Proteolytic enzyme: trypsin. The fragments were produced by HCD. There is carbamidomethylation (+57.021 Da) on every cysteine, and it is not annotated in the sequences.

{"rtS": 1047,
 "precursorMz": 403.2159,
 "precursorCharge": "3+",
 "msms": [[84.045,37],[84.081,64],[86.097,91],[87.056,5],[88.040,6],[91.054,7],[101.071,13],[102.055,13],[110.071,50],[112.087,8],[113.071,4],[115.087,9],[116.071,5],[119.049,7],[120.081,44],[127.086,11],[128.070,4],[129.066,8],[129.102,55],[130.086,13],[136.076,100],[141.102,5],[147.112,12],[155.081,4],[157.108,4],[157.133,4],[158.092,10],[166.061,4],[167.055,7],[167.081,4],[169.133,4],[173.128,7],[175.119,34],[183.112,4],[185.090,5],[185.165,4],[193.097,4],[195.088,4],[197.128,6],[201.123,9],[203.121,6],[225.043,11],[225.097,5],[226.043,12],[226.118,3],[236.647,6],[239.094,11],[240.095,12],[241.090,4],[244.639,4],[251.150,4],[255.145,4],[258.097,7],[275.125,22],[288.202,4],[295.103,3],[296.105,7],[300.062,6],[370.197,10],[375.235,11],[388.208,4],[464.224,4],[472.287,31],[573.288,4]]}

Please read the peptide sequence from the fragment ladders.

Neutral precursor mass: 1206.626 Da, from m/z 403.2159 at charge 3+.

y-ion ladder, read starting at the C-terminus, from H2O plus a proton (19.018):
y1 175.119: +156.101 = R
y2 288.202: +113.083 = L/I
y3 375.235: +87.033 = S
y4 472.287: +97.052 = P
Gap from the last y ion to MH+: 735.35 = an unread stretch

b ladder as read from the N-terminus, with a proton (1.007) as the base:
b2 275.125: +274.118 = a gap consistent with H + H
b3 388.208: +113.083 = L/I
b5 573.288: +185.080 = a gap (could be A + N, or G + Q, in either order)

The complement of y 472.287 lies 163.07 from b 573.288: Y

What the steps support is [274.118]L[185.080]YPSLR; they leave the rest open. Read L as L or I.

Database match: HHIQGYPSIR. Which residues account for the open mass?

The gap of 274.118 is HH, calculated 274.118.
The gap of 185.080 is QG, calculated 185.080.
The peptide's calculated mass is 1206.626 Da.

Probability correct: 99%
Fragment assignments: 84.045 Imm-Q-NH3, 86.097 Imm-L/I, 101.071 Imm-Q, 110.071 Imm-H, 112.087 Imm-R-NH3, 136.076 Imm-Y, 157.108 y1-H2O, 158.092 y1-NH3, 167.081 int PS-H2O, 173.128 int SI-CO, 175.119 y1, 183.112 int SI-H2O, 185.090 int PS, 201.123 int SI, 236.647 y4^2+, 251.150 int HI, 275.125 b2, 288.202 y2, 370.197 b3-H2O, 375.235 y3, 388.208 b3, 472.287 y4, 573.288 b5